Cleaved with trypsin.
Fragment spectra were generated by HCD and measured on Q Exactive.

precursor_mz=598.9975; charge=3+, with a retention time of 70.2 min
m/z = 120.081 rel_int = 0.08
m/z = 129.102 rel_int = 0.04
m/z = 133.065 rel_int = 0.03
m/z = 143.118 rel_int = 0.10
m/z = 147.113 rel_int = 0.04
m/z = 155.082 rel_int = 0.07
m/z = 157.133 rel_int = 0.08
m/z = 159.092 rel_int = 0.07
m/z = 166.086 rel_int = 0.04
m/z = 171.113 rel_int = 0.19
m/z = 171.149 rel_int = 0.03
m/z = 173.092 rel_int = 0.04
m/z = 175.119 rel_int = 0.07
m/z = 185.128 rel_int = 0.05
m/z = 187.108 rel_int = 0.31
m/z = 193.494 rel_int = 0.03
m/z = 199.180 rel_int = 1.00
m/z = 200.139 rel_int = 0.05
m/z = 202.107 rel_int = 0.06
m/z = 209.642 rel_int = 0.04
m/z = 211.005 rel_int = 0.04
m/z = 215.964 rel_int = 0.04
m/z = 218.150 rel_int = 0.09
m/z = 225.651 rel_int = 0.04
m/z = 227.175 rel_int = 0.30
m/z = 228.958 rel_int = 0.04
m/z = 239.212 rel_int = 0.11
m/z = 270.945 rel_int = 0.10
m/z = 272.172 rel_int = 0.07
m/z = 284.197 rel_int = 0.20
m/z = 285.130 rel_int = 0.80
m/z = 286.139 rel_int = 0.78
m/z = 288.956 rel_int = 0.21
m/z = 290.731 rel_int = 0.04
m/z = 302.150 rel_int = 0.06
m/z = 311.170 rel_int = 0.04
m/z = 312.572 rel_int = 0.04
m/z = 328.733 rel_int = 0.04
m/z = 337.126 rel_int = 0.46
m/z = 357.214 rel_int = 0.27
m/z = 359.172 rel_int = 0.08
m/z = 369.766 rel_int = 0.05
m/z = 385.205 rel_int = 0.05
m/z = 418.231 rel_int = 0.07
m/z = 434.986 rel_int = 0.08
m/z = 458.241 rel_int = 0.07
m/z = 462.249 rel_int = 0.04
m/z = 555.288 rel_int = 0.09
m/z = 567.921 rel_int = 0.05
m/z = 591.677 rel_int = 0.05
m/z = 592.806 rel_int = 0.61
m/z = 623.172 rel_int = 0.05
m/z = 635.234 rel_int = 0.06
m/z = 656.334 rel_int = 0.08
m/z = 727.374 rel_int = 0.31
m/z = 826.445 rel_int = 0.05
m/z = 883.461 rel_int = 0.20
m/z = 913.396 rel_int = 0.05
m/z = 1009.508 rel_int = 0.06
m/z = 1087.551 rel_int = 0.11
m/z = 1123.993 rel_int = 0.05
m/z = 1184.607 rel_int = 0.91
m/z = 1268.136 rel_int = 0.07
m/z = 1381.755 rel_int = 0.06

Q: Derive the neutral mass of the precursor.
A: 1793.971 Da, the result of (m/z minus 1.00728) times 3.

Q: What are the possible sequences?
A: IIGIDVPGFGVATHAEAK (0.99)

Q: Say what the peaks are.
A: 147.113 is y1 | 218.150 is y2 | 418.231 is y4 | 555.288 is y5 | 656.334 is y6 | 727.374 is y7 | 826.445 is y8 | 883.461 is y9 | 1087.551 is y11 | 1184.607 is y12 | 592.806 is y12^2+ | 227.175 is b2 | 284.197 is b3 | 129.102 is y1-H2O | 200.139 is y2-H2O | 199.180 is a2 | 143.118 is internal-IG-CO | 155.082 is internal-PG | 171.113 is internal-IG | 173.092 is internal-AT | 286.139 is internal-GID | 302.150 is internal-PGF | 359.172 is internal-PGFG | 385.205 is internal-GIDV | 458.241 is internal-PGFGV | 120.081 is imm F

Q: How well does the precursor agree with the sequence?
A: Since the calculated m/z is 598.9965, the error works out to +1.7 ppm.

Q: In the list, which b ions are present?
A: b2 and b3.

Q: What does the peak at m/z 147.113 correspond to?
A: Peak m/z 147.113 -> y1: the last residue (K), charge 1+.

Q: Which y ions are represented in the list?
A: y1, y2, y4, y5, y6, y7, y8, y9, y11 and y12.